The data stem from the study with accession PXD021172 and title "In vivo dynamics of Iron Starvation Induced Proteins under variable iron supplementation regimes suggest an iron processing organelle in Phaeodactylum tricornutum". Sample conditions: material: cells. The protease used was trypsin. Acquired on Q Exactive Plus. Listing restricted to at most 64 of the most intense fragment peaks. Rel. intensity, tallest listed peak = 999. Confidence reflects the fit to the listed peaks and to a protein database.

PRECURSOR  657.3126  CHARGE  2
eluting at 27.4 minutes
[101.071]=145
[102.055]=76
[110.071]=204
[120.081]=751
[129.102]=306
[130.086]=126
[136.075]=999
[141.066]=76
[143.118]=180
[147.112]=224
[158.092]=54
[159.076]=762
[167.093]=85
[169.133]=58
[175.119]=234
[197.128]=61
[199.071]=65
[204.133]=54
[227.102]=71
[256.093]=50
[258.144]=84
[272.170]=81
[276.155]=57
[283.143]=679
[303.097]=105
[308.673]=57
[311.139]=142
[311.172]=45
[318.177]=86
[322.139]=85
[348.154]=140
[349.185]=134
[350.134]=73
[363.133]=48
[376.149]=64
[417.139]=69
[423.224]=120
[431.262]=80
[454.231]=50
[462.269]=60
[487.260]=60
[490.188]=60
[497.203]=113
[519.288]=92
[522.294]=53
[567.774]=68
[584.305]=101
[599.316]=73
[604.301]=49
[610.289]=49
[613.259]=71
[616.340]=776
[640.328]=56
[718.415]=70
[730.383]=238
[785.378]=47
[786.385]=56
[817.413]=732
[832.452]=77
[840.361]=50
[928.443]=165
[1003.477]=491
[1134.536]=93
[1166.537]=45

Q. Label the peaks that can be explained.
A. 136.075 Y immonium | 616.340 y6 | 120.081 F immonium | 817.413 y8 | 283.143 a2 | 1003.477 y9 | 730.383 y7 | 175.119 y1 | 311.139 b2 | 349.185 y3 | 497.203 b3 | 519.288 y5 | 322.139 int YE[Carbamidomethyl]-CO | 258.144 int GLS | 599.316 y6-NH3 | 350.134 int YE[Carbamidomethyl] | 462.269 y4 | 308.673 y6 2+ | 158.092 y1-NH3 | 1166.537 y10

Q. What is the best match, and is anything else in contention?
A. FYE[Carbamidomethyl]SNPGLSSR, 90%